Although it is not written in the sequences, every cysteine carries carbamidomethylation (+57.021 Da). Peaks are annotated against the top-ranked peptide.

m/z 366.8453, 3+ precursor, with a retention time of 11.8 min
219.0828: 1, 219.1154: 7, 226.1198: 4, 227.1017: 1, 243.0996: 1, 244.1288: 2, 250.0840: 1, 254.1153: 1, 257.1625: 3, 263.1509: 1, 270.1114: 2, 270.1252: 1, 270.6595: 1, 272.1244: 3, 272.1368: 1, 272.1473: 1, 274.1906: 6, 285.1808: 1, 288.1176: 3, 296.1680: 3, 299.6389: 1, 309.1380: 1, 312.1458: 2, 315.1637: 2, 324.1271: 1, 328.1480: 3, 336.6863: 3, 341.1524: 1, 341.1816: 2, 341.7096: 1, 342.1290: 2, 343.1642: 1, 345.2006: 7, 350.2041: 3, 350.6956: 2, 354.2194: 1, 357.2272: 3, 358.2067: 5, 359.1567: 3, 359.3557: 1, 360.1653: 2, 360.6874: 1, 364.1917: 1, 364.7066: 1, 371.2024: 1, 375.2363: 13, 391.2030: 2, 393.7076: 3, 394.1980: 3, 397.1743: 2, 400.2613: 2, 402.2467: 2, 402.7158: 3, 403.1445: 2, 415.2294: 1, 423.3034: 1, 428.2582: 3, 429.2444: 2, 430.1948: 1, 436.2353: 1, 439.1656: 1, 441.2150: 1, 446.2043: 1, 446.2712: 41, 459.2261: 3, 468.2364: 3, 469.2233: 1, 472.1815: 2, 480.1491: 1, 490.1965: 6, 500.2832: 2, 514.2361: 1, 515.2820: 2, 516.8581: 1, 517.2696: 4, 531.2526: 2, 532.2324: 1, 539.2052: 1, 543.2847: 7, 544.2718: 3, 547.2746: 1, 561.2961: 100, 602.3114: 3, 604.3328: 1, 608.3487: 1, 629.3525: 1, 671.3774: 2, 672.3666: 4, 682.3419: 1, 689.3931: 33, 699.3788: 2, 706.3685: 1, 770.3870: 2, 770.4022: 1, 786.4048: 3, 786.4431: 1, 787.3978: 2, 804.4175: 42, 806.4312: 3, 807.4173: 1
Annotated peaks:
internal DK 244.1288
y2-NH3 257.1625
y5-H2O++ 272.1473
y2 274.1906
internal DAT 288.1176
internal KDA 315.1637
y6-NH3++ 336.6863
y6++ 345.2006
y3-H2O 357.2272
y3-NH3 358.2067
internal DKD 359.1567
y3 375.2363
y7-H2O++ 393.7076
y7-NH3++ 394.1980
y7++ 402.7158
y4-H2O 428.2582
y4-NH3 429.2444
internal DKDA 430.1948
y4 446.2712
y8-H2O++ 459.2261
y8++ 468.2364
internal MDKD 490.1965
y5-H2O 543.2847
y5-NH3 544.2718
y5 561.2961
y6-H2O 671.3774
y6-NH3 672.3666
y6 689.3931
y7-H2O 786.4048
y7-NH3 787.3978
y7 804.4175
Match: YMDKDATVR (confidence 0.99)
Chemical formula: C46H75N13O16S; Monoisotopic mass: 1097.5175 Da; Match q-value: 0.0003; Neutral mass: 1097.514 Da

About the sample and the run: The analysed material came from Flavobacterium sp. F52. The sample: strain: DSM2064 (UW101); material: whole cells; medium: minimal A medium with xyloglucan. Peptides were produced with trypsin as the protease. Instrument = Orbitrap Fusion.